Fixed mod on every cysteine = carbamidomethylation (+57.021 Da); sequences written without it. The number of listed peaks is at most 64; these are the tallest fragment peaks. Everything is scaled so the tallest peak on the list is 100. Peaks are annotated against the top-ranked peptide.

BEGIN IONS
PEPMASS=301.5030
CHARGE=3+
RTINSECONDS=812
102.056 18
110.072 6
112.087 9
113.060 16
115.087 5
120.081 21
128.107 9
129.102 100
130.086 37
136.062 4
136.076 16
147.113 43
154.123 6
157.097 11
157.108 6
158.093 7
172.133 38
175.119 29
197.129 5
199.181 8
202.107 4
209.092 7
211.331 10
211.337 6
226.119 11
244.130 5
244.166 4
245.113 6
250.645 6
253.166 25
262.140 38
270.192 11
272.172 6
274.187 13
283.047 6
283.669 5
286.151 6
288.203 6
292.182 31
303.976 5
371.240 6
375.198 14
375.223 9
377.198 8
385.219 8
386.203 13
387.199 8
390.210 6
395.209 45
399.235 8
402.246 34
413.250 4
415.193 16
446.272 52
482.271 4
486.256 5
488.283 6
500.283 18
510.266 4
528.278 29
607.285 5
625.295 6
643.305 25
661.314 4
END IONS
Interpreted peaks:
102.06 → imm. E
112.09 → imm. R-NH3
129.10 → y1-H2O
130.09 → y1-NH3
147.11 → y1
244.13 → y2-H2O
245.11 → y2-NH3
253.17 → b2-NH3
262.14 → y2
270.19 → b2
371.24 → a3
375.22 → y3
386.20 → y6-H2O++
395.21 → y6++
399.24 → b3
415.19 → internal REE
486.26 → y4-H2O
500.28 → a4
510.27 → b4-H2O
528.28 → b4
Likeliest peptide: IREEIDK [very strong]
Mods: none
Elemental formula: C38H67N11O14
Theoretical neutral mass: 901.4869 Da
Bonds covered: 6 of 6
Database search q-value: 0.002
Precursor neutral mass: 901.487 Da

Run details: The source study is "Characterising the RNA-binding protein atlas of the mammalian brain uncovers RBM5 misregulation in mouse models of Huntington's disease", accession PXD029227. The sample under study is from Mus musculus. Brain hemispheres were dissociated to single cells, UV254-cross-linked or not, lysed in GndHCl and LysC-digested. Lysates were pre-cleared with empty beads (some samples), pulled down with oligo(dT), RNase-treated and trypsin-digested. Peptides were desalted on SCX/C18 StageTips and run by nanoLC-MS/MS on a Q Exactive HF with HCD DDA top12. Sample conditions: material: brain hemisphere dissociated cells; genotype: wild type (R6/2 littermate); treatment: UV cross-linked (254 nm); extract: oligo(dT) pull-down of RNA-bound peptides; method: Q Exactive HF, C18 nanoLC, DDA. For digestion, trypsin was used. Precursor fragmentation: HCD.